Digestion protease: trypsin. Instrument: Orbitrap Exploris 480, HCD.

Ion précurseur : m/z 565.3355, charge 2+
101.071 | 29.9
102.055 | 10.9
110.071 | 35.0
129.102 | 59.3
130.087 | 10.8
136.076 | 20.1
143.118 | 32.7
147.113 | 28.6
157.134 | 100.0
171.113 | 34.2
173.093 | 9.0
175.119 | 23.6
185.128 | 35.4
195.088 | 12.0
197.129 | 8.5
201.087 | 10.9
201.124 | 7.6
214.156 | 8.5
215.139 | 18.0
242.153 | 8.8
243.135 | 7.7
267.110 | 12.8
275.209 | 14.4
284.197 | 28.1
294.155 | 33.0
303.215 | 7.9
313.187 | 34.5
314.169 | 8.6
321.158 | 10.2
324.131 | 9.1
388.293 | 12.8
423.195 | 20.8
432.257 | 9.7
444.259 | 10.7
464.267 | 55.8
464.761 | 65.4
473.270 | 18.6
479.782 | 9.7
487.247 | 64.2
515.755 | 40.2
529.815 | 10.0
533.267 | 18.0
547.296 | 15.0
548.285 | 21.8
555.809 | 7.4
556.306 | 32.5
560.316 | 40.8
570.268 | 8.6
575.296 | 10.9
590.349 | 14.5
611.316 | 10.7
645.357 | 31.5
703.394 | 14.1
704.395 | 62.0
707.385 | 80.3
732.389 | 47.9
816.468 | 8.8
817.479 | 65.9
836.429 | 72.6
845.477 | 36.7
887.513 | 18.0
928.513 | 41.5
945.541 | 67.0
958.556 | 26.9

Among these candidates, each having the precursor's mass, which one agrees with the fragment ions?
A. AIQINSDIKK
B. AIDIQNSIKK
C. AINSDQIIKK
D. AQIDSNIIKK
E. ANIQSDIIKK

AIQINSDIKK, labeled A. Ion types: b and y; matched: 11 for A, 7 for B, 7 for C, 6 for D and 4 for E.

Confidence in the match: 99%
Fragment assignments: immonium Q at 101.071; y1-18 at 129.102; y1-17 at 130.087; y1 at 147.113; a2 at 157.134; b2 at 185.128; y2 at 275.209; b3 at 313.187; y3 at 388.293; y8-18^2+ at 464.267; y8-17^2+ at 464.761; y8^2+ at 473.270; y9^2+ at 529.815; y5 at 590.349; y6 at 704.395; y7 at 817.479; y8-17 at 928.513; y8 at 945.541